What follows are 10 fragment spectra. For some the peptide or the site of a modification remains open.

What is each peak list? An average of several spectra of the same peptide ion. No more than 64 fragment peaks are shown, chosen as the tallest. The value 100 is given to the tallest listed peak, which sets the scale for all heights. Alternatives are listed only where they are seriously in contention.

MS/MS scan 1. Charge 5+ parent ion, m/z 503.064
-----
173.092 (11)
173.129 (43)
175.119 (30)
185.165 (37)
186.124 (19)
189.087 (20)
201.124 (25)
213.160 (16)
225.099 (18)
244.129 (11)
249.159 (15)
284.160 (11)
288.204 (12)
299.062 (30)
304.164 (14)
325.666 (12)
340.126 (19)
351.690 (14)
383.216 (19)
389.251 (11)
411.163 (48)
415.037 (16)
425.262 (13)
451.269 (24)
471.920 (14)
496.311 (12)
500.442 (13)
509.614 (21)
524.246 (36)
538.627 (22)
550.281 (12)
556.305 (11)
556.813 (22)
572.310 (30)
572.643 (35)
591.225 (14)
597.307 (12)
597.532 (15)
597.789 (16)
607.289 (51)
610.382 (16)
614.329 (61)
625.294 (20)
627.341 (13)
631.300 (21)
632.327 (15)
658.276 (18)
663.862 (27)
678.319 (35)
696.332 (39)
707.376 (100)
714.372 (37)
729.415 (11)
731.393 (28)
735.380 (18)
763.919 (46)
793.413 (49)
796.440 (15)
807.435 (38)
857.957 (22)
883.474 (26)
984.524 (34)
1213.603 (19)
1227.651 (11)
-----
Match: GMSRAQVAQIAGKPSSEVSMIHAR
Confidence in the match: 90%
Intensity explained: 11%
From protein: Osmotically-inducible putative lipoprotein OsmE (osmE, P0ADB1)
Residues the ladder does not order: M2-Q6, V7-I10, A11-K13, P14-V18, M20-I21, H22-A23
Annotation: y6 (714.37), y1 (175.12), b6 (631.30), y3 (383.22), y11 (1213.60), y14++ (735.38), y5 (627.34), y23++ (1227.65)

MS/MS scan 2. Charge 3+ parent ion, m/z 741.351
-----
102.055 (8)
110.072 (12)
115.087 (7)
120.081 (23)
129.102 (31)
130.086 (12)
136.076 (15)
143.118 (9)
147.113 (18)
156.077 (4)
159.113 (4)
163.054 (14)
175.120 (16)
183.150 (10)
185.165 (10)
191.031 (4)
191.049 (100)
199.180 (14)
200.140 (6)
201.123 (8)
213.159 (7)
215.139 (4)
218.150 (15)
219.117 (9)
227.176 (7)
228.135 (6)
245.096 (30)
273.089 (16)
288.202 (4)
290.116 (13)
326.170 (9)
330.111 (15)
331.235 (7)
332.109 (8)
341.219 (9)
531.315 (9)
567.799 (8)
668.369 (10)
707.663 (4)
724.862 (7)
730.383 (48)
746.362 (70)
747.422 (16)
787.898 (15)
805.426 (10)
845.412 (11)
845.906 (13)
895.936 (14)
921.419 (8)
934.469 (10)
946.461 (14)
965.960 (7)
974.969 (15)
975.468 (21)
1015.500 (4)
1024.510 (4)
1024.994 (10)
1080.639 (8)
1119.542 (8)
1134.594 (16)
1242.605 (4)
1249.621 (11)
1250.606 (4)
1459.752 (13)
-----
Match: [Carbamyl]-MVGTTDDPIDSLEHHAEIAK
Confidence in the match: 99%
Intensity explained: 45%
From protein: Uronate isomerase (uxaC, P0A8G3)
Residues the ladder does not order: P8-I9, S11-L12, A16-E17
Annotation: y13++ (730.38), y1-H2O (129.10), y18++ M+1 (975.47), y1 (147.11), y10 (1134.59), y2 (218.15), y14++ (787.90), y18++ (974.97), y16++ (895.94), y17++ (946.46), y15++ M+1 (845.91), y13 (1459.75), y1-NH3 (130.09), imm H (110.07), y15++ (845.41), y11 (1249.62), y6 (668.37), y7 (805.43), y8 (934.47), int DPI (326.17), y5 (531.32), y10++ (567.80), int TDD (332.11), y2-NH3 (201.12), imm E (102.06), y18-H2O++ (965.96), y3 (331.24), y2-H2O (200.14), y11 M+1 (1250.61), y19++ (1024.51), y19-H2O++ (1015.50)

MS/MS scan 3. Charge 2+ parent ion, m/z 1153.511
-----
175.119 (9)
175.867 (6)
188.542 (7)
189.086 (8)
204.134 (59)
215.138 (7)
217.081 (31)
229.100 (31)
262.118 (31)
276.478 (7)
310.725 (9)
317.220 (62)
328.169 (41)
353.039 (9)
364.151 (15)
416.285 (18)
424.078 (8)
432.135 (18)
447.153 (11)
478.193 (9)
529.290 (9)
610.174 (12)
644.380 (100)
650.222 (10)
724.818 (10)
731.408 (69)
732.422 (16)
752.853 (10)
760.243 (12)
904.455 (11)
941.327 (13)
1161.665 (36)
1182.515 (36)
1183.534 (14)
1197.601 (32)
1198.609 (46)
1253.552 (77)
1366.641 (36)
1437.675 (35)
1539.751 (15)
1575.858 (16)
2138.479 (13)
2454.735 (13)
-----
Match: TDFNSDDYAIAC[Carbamidomethyl]CVSPMVIGK
Confidence in the match: 90%
Intensity explained: 44%
From protein: PFL-like enzyme TdcE (tdcE, P42632)
Residues the ladder does not order: T1-D2, S5-V14, P16-M17, G20-K21
Annotation: y6 (644.38), y7 (731.41), y3 (317.22), y2 (204.13), int PMV (328.17), b2 (217.08), int NSDD (432.14), y4 (416.29), y7 M+1 (732.42), b3 (364.15), b8-NH3 (941.33), b4 (478.19), a2 (189.09)

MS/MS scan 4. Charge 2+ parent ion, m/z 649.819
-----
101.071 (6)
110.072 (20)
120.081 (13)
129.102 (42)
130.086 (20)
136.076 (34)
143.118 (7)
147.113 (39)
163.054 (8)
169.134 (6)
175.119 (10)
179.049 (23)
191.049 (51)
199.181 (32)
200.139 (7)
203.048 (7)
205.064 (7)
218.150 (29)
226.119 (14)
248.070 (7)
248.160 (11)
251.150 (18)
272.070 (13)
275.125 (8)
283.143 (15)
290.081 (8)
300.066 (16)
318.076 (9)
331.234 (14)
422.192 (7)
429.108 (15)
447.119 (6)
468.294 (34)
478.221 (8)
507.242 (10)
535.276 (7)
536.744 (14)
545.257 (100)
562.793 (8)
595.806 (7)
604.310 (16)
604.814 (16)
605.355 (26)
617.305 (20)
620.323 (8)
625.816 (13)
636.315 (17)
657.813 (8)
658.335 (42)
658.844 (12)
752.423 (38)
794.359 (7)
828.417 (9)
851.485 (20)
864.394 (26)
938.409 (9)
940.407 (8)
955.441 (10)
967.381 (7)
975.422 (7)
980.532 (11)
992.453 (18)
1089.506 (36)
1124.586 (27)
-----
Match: [Carbamyl]-MGSEVFHHLAK
Confidence in the match: 99%
Intensity explained: 32%
From protein: Enolase (eno, P0A6P9)
Residues the ladder does not order: G2-S3
Annotation: y1-H2O (129.10), y1 (147.11), y6 (752.42), y4 (468.29), y2 (218.15), y10 (1124.59), y5 (605.36), y7 (851.49), imm H (110.07), y1-NH3 (130.09), y3 (331.23), imm F (120.08), y8 (980.53), y10++ (562.79), int FHH (422.19), y2-H2O (200.14), int FHHL (535.28)

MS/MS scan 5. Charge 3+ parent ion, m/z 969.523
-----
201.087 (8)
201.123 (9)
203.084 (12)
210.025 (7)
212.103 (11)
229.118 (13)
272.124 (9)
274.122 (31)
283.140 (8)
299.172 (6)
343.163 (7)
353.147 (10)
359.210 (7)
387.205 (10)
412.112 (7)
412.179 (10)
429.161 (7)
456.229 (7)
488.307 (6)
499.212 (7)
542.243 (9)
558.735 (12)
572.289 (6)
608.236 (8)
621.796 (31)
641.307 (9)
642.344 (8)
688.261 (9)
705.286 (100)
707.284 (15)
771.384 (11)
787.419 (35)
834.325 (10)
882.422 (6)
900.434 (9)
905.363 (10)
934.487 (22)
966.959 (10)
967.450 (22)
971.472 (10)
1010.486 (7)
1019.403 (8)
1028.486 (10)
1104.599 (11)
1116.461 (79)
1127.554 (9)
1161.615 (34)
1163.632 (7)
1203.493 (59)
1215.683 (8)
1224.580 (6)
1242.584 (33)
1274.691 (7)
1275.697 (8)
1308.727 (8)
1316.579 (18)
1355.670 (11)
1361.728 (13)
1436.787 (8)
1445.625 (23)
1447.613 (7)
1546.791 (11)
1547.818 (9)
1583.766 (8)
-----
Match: SVIKDSM[Oxidation]SKIAALGQSIGGIFPSDEIVK
Confidence in the match: 90%
Intensity explained: 14%
Residues the ladder does not order: S1-Q15, G19-I20, P22-D24, E25-K28
Annotation: y7 (787.42), y11 (1161.62), y8 (934.49), y13 (1361.73), y10 (1104.60), y12 M+1 (1275.70), y12 (1274.69), y4 (488.31)

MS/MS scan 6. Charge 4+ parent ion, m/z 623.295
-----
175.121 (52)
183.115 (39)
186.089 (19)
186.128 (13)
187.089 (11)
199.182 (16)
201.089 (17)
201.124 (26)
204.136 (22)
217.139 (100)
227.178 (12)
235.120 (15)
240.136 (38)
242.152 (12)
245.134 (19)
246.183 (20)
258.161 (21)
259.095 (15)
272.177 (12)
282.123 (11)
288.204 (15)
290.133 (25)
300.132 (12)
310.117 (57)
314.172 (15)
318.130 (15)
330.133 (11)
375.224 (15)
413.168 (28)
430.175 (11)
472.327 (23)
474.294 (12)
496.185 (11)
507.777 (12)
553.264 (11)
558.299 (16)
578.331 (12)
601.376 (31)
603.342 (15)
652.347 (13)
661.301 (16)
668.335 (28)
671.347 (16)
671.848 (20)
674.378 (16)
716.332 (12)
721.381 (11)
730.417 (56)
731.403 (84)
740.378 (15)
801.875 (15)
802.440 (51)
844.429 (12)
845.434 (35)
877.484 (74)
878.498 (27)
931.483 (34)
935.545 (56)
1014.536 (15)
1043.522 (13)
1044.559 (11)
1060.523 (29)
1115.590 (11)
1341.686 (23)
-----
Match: IMW[Oxidation]VM[Carbamyl]YEHPETHFEELALR
Confidence in the match: 65%
Other contenders: IM[Oxidation]WVM[Carbamyl]YEHPETHFEELALR, probability 25%; IMWVM[Carbamyl]YEH[Oxidation]PETHFEELALR, probability 5%
From protein: Bifunctional aldehyde-alcohol dehydrogenase AdhE (adhE, P0A9Q7)
Annotation for the leading candidate: a2 (217.14), y7 (877.48), y6 (730.42), y1 (175.12), y5 (601.38), y7 M+1 (878.50), y11 (1341.69), y4 (472.33), y11++ M+1 (671.85), b2 (245.13), y9++ (558.30), y11++ (671.35), y8 (1014.54), y2 (288.20), int ELA (314.17), y8++ (507.78), y9 (1115.59), int YEH (430.18)

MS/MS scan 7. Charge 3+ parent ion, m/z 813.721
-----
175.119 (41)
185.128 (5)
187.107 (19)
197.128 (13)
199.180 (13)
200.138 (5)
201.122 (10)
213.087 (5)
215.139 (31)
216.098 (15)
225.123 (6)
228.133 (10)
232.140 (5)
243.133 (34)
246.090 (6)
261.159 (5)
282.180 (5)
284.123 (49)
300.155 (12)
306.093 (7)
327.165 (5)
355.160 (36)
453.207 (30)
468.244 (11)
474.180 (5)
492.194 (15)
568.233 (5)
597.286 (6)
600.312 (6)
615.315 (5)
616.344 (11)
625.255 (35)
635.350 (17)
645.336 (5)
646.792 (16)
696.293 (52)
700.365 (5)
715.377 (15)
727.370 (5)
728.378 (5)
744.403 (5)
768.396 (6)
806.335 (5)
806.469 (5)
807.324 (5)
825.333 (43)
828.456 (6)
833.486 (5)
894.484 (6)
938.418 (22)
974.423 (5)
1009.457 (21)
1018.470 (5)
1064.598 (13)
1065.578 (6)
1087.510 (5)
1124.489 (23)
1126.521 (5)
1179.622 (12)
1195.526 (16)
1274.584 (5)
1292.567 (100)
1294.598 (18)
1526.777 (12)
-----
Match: SVLC[Dioxidation]IGGSWLVPADALEAGDYDR
Confidence in the match: 55%
Other contenders: SVLCIGGSW[Dioxidation]LVPADALEAGDYDR, probability 45%
From protein: KHG/KDPG aldolase (eda, P0A955)
Annotation for the leading candidate: y12 (1292.57), y6 (696.29), int PAD (284.12), y7 (825.33), y1 (175.12), int PADA (355.16), y5 (625.26), int LE (243.13), int LE-CO (215.14), y3 (453.21), y10 (1124.49), y8 (938.42), y9 (1009.46), b2 (187.11), y12++ (646.79), y11 (1195.53), int VP (197.13), int DAL (300.16), int PADAL (468.24), int IGG (228.13), int LE-H2O (225.12), int PADALE (597.29), b3-H2O (282.18), y7-H2O (807.32), int AL (185.13), y4 (568.23)

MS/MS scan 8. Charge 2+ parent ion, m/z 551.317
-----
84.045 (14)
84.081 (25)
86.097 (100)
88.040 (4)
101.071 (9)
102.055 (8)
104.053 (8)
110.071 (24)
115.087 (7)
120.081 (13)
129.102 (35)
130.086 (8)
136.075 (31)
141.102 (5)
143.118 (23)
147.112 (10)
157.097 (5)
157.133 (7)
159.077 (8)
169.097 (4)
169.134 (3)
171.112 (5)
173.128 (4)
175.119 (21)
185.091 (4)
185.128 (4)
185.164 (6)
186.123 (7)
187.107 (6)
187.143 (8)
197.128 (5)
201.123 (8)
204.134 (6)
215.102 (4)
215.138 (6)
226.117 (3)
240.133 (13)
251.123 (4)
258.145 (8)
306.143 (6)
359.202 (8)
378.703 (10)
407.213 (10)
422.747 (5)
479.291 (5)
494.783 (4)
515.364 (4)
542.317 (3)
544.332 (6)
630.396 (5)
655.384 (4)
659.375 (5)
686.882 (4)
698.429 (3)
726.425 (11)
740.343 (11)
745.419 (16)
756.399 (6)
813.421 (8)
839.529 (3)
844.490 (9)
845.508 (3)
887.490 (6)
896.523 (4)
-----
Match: GSLVN[Deamidated]DKVLR
Confidence in the match: 99%
Intensity explained: 35%
From protein: Alanine--tRNA ligase (alaS, P00957)
Residues the ladder does not order: G1-S2, K7-L9
Annotation: imm L/I (86.10), imm K-NH3 (84.08), y1 (175.12), y6 (745.42), b3-H2O (240.13), y7 (844.49), b3 (258.15), y5 (630.40), y7++ (422.75), y8++ (479.29), y4 (515.36), imm D (88.04), p-H2O++ (542.32)

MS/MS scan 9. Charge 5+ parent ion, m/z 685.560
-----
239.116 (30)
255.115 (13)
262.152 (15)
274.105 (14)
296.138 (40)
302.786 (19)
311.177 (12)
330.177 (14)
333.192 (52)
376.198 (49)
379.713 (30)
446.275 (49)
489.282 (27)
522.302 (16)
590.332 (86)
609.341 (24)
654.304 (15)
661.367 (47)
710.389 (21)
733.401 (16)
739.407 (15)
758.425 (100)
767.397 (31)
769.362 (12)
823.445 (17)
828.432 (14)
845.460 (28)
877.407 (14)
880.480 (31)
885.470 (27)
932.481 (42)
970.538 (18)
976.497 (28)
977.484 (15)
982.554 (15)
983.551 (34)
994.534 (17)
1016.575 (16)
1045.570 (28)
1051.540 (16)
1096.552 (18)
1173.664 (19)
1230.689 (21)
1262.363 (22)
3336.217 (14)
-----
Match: IIT[GG]HPNFNGNTLDNDIMLIKLSSPATLNSR
Confidence in the match: 90%
Intensity explained: 43%
Residues the ladder does not order: I1-N8, G9-L12, D13-I19, S29-R30
Annotation: y7 (758.43), y5 (590.33), y3 (376.20), y6 (661.37), y9 (932.48), y7++ (379.71), y8 (845.46), y10 (1045.57), y4 (489.28), y11 (1173.66), y18++ (994.53), b8 (1051.54), y2 (262.15), y8-NH3 (828.43)

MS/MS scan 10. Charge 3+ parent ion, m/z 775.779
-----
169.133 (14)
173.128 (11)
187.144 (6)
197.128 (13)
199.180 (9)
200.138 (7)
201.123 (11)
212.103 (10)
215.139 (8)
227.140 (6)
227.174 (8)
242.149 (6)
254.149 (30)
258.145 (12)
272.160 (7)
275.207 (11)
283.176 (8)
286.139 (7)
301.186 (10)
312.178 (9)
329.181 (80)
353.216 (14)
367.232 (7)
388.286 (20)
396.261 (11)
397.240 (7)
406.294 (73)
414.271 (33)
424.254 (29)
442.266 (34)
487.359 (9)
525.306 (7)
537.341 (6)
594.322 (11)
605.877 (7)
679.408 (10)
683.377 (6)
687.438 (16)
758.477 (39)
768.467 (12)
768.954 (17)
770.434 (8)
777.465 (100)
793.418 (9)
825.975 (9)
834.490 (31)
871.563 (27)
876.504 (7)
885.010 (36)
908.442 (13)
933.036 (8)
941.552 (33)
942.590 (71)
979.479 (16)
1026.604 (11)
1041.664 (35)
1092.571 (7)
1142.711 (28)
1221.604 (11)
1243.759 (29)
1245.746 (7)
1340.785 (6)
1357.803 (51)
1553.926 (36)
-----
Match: C[Carbamidomethyl]IGIITNPVNTTVAIAAEVLKK
Confidence in the match: 99%
Intensity explained: 70%
From protein: Malate dehydrogenase (mdh, P61889)
Residues the ladder does not order: C1-I2, G3-I4, P8-V9, A17-E18, V19-L20
Annotation: y15++ (777.47), int ITN (329.18), y9 (942.59), y13 (1357.80), y7 (758.48), y15 (1553.93), y17++ (885.01), y10 (1041.66), int IITN (442.27), y18++ (941.55), y16++ (834.49), int TVA-H2O (254.15), y12 (1243.76), y11 (1142.71), y8 (871.56), y15-NH3++ (768.95), y6 (687.44), int PV-CO (169.13), int PV (197.13), y15-H2O++ (768.47), y2 (275.21), int TV-CO (173.13), y20++ (1026.60), int TV (201.12), int NP (212.10), y13++ (679.41), y16-NH3++ (825.98), y4 (487.36), int II-CO (199.18), int II (227.17), int IT (215.14), y18-NH3++ (933.04), int TVA (272.16), y17-NH3++ (876.50), int IT-CO (187.14), y13-NH3 (1340.79)

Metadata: The sample was obtained from Escherichia coli. Fragmentation technique: HCD.